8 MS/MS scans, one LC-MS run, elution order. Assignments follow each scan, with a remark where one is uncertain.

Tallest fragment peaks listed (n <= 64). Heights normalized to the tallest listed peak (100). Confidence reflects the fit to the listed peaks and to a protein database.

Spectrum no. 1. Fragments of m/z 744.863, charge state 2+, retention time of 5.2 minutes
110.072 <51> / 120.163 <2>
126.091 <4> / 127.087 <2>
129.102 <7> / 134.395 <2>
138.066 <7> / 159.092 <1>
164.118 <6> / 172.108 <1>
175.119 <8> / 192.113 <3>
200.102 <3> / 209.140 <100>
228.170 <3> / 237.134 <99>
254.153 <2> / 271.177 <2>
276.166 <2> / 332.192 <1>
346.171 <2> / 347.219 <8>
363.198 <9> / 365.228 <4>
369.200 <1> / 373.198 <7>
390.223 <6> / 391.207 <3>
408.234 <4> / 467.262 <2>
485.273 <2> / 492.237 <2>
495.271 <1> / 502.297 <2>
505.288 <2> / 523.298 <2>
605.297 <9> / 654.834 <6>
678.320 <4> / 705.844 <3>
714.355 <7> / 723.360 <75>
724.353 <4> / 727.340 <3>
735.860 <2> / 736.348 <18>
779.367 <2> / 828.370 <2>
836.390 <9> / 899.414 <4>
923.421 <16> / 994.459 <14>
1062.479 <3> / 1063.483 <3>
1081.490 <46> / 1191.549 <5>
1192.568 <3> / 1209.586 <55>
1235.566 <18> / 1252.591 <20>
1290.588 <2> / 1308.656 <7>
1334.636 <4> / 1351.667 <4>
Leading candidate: HVK(carb)SASGTWESTR
Chance of being right: 90%
Modifications: carbamylation on K3; Taxon: Streptomyces coelicolor
Assigned peaks:
mz,ion
209.140,a_2
237.134,b_2
110.072,Imm-H
1081.490,y_10
1252.591,y_11
736.348,p-NH3++
1235.566,y_11-NH3
923.421,y_8
994.459,y_9
836.390,y_7
363.198,y_3
175.119,y_1
390.223,b_3-H2O
1351.667,y_12
408.234,b_3
1334.636,y_12-NH3
678.320,y_5
1063.483,y_10-H2O
391.207,b_3-NH3
492.237,y_4
735.860,p-H2O++
271.177,internal VK(carb)
779.367,y_6
276.166,y_2
346.171,y_3-NH3
495.271,b_4
159.092,Imm-W

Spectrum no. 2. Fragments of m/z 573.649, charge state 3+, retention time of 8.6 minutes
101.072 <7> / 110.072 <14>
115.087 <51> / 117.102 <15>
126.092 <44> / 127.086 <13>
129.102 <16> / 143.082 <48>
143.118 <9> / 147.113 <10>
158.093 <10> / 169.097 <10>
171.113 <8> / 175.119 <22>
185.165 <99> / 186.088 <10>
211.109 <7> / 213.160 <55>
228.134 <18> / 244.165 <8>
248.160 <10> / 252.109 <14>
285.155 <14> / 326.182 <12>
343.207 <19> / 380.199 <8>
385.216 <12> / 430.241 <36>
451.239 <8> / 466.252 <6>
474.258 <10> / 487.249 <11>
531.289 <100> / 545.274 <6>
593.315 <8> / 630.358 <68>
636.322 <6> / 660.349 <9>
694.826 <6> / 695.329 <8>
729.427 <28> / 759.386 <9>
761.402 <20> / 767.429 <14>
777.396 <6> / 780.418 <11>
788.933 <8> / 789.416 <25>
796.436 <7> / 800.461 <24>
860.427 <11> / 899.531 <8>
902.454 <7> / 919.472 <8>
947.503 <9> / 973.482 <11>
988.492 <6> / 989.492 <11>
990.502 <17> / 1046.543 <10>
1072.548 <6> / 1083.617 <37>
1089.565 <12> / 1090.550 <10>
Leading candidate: AAAK(carb)NHPSVAVVTSPAR
Chance of being right: 85%
Modifications: carbamylation on K4; Taxon: Streptomyces coelicolor
Assigned peaks:
mz,ion
531.289,y_5
630.358,y_6
115.087,a_2
143.082,b_2
1083.617,y_11
430.241,y_4
729.427,y_7
800.461,y_8
175.119,y_1
343.207,y_3
990.502,b_10
110.072,Imm-H
252.109,internal NH
385.216,b_4
326.182,y_3-NH3
487.249,b_10-NH3++
973.482,b_10-NH3
780.418,y_15-NH3++
158.093,y_1-NH3
169.097,internal PA
143.118,internal VA-CO
899.531,y_9
919.472,b_9
788.933,y_15++
451.239,b_9-H2O++
171.113,internal VA
902.454,b_9-NH3
636.322,b_6
1072.548,b_11-NH3

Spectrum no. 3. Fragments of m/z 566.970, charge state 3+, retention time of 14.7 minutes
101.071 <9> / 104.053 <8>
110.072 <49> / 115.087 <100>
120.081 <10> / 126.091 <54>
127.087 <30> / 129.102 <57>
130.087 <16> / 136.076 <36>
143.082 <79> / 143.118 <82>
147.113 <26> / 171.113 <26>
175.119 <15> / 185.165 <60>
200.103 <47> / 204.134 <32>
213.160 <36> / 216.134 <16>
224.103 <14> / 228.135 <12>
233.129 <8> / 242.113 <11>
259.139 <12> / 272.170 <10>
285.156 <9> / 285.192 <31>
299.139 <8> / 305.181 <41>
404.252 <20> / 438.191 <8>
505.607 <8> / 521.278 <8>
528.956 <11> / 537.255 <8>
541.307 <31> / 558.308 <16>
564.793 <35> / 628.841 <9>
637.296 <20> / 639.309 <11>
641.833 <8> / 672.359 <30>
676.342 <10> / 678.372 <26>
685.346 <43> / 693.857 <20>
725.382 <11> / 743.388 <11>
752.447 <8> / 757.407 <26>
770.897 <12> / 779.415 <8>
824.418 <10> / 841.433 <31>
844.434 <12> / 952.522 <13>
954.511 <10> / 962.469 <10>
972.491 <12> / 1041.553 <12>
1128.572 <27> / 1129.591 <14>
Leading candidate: AAGISK(ac)SSIYHHVTGK with an M+1 precursor
Chance of being right: 98%
Modifications: acetylation on K6; Taxon: Streptomyces coelicolor
Assigned peaks:
mz,ion
115.087,a_2
143.118,Imm-K(ac)
143.082,b_2
129.102,y_1-H2O
126.091,Imm-K(ac)-NH3
110.072,Imm-H
200.103,b_3
305.181,y_3
136.076,Imm-Y
564.793,y_10++
204.134,y_2
841.433,y_7
541.307,y_5
1128.572,y_10
678.372,y_6
147.113,y_1
171.113,internal GI
404.252,y_4
130.087,y_1-NH3
1041.553,y_9
639.309,b_12-NH3++
824.418,y_7-NH3
954.511,y_8
438.191,internal YHH
521.278,y_9++
537.255,internal YHHV

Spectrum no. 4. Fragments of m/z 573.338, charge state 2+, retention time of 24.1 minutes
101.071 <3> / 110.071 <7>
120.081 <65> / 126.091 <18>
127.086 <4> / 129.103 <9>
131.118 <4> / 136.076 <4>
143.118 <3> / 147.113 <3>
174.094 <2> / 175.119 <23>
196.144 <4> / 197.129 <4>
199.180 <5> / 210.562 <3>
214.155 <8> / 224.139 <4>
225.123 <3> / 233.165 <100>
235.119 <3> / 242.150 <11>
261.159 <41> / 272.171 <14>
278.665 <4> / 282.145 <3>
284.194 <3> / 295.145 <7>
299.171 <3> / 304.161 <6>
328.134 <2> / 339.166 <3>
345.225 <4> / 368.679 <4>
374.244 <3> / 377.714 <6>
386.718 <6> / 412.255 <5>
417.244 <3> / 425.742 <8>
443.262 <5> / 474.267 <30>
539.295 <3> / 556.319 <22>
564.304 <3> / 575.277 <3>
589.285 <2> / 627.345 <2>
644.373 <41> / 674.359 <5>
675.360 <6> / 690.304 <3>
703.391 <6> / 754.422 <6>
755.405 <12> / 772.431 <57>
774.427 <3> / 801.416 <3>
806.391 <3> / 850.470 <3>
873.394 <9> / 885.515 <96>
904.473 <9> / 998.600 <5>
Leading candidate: FIIQK(ac)GLER
Chance of being right: 99%
Modifications: acetylation on K5; Taxon: Streptomyces coelicolor
Assigned peaks:
mz,ion
233.165,a_2
885.515,y_7
120.081,Imm-F
772.431,y_6
644.373,y_5
261.159,b_2
474.267,y_4
175.119,y_1
126.091,Imm-K(ac)-NH3
755.405,y_6-NH3
242.150,internal IQ
214.155,internal IQ-CO
377.714,y_6-H2O++
386.718,y_6++
754.422,y_6-H2O
304.161,y_2
443.262,y_7++
998.600,y_8
412.255,internal IQK(ac)
417.244,y_3
101.071,Imm-Q
143.118,Imm-K(ac)
299.171,internal QK(ac)
374.244,b_3
627.345,y_5-NH3

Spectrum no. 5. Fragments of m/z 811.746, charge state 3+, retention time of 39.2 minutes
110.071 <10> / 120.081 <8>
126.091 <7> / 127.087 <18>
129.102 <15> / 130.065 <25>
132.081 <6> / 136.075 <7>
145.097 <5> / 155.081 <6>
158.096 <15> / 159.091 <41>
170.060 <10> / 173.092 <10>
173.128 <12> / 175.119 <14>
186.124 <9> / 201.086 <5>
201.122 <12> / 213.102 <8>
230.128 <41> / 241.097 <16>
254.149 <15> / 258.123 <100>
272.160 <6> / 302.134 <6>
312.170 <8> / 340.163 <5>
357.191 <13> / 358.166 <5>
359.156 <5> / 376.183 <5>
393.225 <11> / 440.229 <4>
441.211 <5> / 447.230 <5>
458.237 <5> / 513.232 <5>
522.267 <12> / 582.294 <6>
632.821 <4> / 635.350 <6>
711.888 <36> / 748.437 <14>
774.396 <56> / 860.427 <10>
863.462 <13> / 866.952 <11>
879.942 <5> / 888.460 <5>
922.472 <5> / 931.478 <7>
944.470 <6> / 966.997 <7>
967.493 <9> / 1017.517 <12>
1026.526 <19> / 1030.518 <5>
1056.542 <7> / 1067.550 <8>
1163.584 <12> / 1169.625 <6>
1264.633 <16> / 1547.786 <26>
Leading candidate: WAVTAEGK(carb)PSVTHYDLIEAFR
Chance of being right: 85%
Modifications: carbamylation on K8; Taxon: Streptomyces coelicolor
Assigned peaks:
mz,ion
258.123,b_2
774.396,y_13++
159.091,Imm-W
230.128,a_2
1547.786,y_13
1026.526,y_8
1264.633,y_10
254.149,internal AVT-H2O
748.437,y_6
175.119,y_1
863.462,y_7
357.191,b_3
1163.584,y_9
201.122,internal VT
522.267,y_4
173.128,internal VT-CO
393.225,y_3
173.092,internal TA
110.071,Imm-H
120.081,Imm-F
136.075,Imm-Y
944.470,y_16-NH3++
155.081,internal TA-H2O
582.294,y_9++
635.350,y_5
302.134,internal TAE
272.160,internal AVT
888.460,y_15++
201.086,internal AE
879.942,y_15-NH3++
145.097,internal TA-CO
458.237,b_4
359.156,internal TAEG
440.229,b_4-H2O
632.821,y_10++

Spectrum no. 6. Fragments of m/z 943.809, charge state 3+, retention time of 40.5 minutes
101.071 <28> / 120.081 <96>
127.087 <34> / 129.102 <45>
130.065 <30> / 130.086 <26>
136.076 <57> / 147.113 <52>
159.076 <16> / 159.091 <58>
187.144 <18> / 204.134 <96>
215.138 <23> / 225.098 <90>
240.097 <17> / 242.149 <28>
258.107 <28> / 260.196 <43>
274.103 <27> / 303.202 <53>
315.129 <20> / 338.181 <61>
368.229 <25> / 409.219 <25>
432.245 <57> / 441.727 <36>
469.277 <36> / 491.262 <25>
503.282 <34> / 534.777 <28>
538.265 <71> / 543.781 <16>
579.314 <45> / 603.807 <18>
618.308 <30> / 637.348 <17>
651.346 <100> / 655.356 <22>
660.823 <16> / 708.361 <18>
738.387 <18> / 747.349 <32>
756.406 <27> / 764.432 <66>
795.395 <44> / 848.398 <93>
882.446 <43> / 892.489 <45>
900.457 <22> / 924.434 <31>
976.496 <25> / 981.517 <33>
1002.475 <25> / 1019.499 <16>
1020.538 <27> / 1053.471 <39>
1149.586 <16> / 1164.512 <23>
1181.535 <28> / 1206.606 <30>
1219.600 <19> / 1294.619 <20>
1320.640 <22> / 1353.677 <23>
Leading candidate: no reliable match

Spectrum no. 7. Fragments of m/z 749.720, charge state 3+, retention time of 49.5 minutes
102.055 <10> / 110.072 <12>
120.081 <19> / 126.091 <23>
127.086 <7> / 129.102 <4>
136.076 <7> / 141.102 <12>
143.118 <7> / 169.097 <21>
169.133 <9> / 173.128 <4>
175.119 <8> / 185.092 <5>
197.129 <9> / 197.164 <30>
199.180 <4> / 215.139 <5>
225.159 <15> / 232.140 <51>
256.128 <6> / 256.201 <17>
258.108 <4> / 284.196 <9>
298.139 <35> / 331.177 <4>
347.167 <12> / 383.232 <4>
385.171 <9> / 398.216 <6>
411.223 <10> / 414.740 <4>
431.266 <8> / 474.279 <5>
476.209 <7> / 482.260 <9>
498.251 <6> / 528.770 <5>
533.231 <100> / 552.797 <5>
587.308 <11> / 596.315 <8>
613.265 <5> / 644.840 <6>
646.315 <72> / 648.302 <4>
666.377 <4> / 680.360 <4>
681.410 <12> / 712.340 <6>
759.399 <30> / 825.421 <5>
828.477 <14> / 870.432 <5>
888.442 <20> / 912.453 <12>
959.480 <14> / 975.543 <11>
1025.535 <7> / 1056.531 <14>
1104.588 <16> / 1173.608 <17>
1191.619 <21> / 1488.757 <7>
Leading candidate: K(ac)LFLHFFESPAEILGEDGR
Chance of being right: 99%
Modifications: acetylation on K1; Taxon: Streptomyces coelicolor
Assigned peaks:
mz,ion
533.231,y_5
646.315,y_6
232.140,y_2
298.139,internal PAE
759.399,y_7
126.091,Imm-K(ac)-NH3
169.097,internal PA
1191.619,b_9
888.442,y_8
120.081,Imm-F
256.201,a_2
1173.608,b_9-H2O
1104.588,b_8
1056.531,y_10
828.477,b_6
959.480,y_9
681.410,b_5
141.102,internal PA-CO
347.167,y_3
110.072,Imm-H
587.308,b_9-H2O++
975.543,b_7
411.223,internal PAEI
102.055,Imm-E
284.196,b_2
385.171,internal ESPA
175.119,y_1
431.266,b_3
596.315,b_9++
476.209,y_4
143.118,a_1
1488.757,b_12
644.840,b_10++
398.216,internal FLH
256.128,internal SPA
528.770,y_10++
552.797,b_8++
185.092,internal SP
870.432,y_8-H2O
414.740,b_6++
680.360,b_11++

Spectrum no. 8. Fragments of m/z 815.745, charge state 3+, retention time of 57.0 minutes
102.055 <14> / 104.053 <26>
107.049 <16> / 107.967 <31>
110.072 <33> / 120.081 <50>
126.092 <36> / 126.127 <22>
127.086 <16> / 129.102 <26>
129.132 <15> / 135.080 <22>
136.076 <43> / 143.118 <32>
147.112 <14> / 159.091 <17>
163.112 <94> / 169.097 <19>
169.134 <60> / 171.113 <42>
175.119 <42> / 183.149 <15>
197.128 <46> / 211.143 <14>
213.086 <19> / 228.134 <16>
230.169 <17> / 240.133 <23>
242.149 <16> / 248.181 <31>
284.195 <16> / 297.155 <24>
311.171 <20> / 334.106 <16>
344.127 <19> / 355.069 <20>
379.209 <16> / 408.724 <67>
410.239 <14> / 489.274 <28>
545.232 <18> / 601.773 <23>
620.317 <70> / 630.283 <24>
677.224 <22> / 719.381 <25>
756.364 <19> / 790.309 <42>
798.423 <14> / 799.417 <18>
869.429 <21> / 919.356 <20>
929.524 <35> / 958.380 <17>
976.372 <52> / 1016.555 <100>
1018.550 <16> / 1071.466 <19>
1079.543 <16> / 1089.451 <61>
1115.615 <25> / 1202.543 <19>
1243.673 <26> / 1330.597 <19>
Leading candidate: MSDPDMIEGIIGAVSIPVMAK(fo)SR
Chance of being right: 90%
Modifications: formylation on K21; Taxon: Streptomyces coelicolor
Assigned peaks:
mz,ion
1016.555,y_9
620.317,y_5
408.724,y_7++
1089.451,b_10
169.134,internal PV-CO
976.372,b_9
197.128,internal PV
790.309,b_7
171.113,internal GI
175.119,y_1
929.524,y_8
143.118,internal GI-CO
489.274,y_4
104.053,Imm-M
1243.673,y_12
1115.615,y_10
719.381,y_6
677.224,b_6
919.356,b_8
344.127,internal PDM
213.086,internal DP
1330.597,b_13
1202.543,b_11
799.417,y_7-NH3
334.106,b_3
228.134,internal AK(fo)
284.195,internal GII
242.149,internal IGA
183.149,internal IP-CO
211.143,internal IP
798.423,y_7-H2O
102.055,Imm-E

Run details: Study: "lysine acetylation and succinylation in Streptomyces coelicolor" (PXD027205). The origin of the sample is Streptomyces coelicolor. The sample: strain: M145; material: mycelium cells; medium: TSB with 50 mM glucose; time: log phase, 2 days. Digest: trypsin. The instrument in this experiment was Q Exactive HF-X; ions were fragmented by HCD.